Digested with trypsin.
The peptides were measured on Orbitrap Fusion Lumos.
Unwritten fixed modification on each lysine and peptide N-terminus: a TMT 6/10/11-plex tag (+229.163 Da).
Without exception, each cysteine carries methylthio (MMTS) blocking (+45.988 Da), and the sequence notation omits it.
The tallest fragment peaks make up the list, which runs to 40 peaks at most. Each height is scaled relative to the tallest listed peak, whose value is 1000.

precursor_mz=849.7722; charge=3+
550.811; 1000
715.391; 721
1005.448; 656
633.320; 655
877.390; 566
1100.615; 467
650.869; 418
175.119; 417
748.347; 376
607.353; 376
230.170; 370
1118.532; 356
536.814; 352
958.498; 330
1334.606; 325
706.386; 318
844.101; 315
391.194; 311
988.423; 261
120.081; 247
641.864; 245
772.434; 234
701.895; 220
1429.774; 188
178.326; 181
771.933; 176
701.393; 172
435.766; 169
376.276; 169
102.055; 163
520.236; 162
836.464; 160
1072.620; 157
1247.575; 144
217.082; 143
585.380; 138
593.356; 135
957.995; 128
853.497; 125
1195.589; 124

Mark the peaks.
  175.119 y1 +R
  391.194 y3 +SE
  520.236 y4 +E
  633.320 y5 +L
  748.347 y6 +D
  877.390 y7 +E
  1005.448 y8 +Q
  1118.532 y9 +L
  1247.575 y10 +E
  1334.606 y11 +S
  435.766 b5^2
  1100.615 b7 +TQ[Deamidated]
  550.811 b7^2
  607.353 b8^2 +I
  650.869 b9^2 +S
  1429.774 b10 +E
  715.391 b10^2
  771.933 b11^2 +L
  957.995 b14^2 +QED
  988.423 y8-NH3
  853.497 b5-NH3
  641.864 b9-H2O^2
  706.386 b10-H2O^2
  1072.620 a7
  844.101 parent-NH3^3
  217.082 internal SE
  102.055 immonium E
  230.170 whole tag
  772.434 b11^2+i

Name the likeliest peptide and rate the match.
IRELETQ[Deamidated]ISELQEDLESER
Assignment confidence: 0.98
Also possible: none in contention

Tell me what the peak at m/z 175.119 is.
m/z: 175.119 | Ion: y1 | Description: the last residue (R), charge 1+